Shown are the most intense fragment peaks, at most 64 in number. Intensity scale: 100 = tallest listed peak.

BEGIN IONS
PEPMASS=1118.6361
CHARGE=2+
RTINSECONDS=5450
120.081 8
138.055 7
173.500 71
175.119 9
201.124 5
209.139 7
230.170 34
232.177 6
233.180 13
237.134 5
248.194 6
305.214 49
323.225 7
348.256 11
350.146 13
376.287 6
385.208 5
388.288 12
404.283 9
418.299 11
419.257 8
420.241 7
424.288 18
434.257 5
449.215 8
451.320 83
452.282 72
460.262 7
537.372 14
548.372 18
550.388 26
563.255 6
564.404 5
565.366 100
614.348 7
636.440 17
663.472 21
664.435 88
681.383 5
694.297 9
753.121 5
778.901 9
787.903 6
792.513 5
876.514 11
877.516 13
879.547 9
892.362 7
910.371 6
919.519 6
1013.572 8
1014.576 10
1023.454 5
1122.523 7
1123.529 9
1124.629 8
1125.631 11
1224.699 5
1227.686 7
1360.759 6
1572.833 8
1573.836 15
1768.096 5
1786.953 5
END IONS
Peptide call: [+304.2071]-FLVPDHVNMSELVK[+304.2071]
Chance of being right: 0.99
Other candidates: n/a
Formula: C90[13C]14H168N20[15N]4O27S
Precursor error: -0.3 ppm
Bonds covered: 11 of 13
Protein: Microtubule-associated protein 1 light chain 3 alpha (Map1lc3a, Q6XVN8)
Precursor neutral mass: 2235.258 Da
Order not shown by the fragments: P4-D5, N8-M9
What each peak is:
m/z 565.37: b2
m/z 664.44: b3
m/z 451.32: y1
m/z 452.28: b1
m/z 305.21: whole tag
m/z 550.39: y2
m/z 663.47: y3
m/z 424.29: a1
m/z 636.44: a3
m/z 1573.84: y11 iso1
m/z 537.37: a2
m/z 350.15: internal-PDH
m/z 876.51: b5
m/z 1014.58: b6 iso1
m/z 879.55: y5
m/z 694.30: internal-PDHVNM
m/z 449.22: internal-VPDH
m/z 1013.57: b6
m/z 1572.83: y11
m/z 120.08: imm(F)
m/z 1124.63: y7
m/z 209.14: internal-HV-28
m/z 563.26: internal-PDHVN
m/z 1360.76: y9
m/z 792.51: y4
m/z 237.13: internal-HV

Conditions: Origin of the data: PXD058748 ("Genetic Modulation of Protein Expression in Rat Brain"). Source species: Rattus norvegicus. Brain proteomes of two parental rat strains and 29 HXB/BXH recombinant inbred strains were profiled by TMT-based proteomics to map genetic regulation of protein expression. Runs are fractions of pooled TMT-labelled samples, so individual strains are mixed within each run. The sample: material: whole brain. Digest: trypsin. Acquired on Orbitrap Fusion with HCD.